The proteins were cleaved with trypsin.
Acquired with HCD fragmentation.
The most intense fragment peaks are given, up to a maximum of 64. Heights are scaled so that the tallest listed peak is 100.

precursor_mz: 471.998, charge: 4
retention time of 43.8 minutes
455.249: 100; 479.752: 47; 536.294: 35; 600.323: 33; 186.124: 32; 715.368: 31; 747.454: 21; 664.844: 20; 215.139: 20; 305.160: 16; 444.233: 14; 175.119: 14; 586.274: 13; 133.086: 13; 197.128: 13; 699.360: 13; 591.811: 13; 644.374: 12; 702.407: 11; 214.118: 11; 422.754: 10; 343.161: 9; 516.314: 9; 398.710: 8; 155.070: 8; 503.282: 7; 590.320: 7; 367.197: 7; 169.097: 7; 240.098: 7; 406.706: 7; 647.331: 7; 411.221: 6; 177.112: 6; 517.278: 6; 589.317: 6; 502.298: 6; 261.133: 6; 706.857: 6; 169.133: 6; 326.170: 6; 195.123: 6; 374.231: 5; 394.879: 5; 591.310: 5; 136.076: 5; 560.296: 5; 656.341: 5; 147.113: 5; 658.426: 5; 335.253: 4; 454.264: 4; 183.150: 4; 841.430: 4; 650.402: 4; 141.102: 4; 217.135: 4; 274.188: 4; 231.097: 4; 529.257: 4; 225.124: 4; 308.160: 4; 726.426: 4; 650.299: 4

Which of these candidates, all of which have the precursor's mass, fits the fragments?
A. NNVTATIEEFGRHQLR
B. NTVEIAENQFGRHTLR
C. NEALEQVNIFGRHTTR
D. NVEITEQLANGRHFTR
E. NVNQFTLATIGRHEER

(D)

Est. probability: 0.99
Assigned peaks: y1 175.119; a2 186.124; b2 214.118; b3 343.161; y7++ 444.233; y8++ 479.752; y9++ 536.294; y4 560.296; y10-NH3++ 591.811; y10++ 600.323; y11++ 664.844; y12-NH3++ 706.857; y12++ 715.368